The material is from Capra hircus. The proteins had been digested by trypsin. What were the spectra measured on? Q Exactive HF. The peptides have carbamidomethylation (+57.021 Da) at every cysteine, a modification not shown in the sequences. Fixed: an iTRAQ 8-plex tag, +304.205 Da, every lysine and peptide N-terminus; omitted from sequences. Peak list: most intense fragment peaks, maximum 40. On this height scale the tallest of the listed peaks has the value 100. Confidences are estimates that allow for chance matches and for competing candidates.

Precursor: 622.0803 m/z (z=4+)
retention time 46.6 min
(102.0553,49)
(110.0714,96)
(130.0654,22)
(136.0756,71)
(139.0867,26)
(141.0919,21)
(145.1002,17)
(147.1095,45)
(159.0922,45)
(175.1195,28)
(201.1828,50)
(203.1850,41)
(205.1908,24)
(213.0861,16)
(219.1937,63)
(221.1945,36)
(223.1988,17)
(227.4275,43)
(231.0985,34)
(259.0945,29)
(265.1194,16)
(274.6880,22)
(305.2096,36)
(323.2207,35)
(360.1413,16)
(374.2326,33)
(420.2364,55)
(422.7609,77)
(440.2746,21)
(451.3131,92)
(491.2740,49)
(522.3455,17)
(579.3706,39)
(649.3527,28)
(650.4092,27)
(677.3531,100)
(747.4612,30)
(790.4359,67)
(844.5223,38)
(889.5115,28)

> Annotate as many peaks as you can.
y1 +K at 451.31; y2 +A at 522.35; y3 +G at 579.37; y4 +A at 650.41; y5 +P at 747.46; y5++ at 374.23; y6 +P at 844.52; y6++ at 422.76; b1 +D at 420.24; b2 +A at 491.27; b3 +W at 677.35; b4 +L at 790.44; b5 +V at 889.51; a3 at 649.35; E immonium at 102.06; Y immonium at 136.08; W immonium at 159.09; tag ion at 305.21

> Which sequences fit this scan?
DAWLVTEEEYTPPAGAK (99%)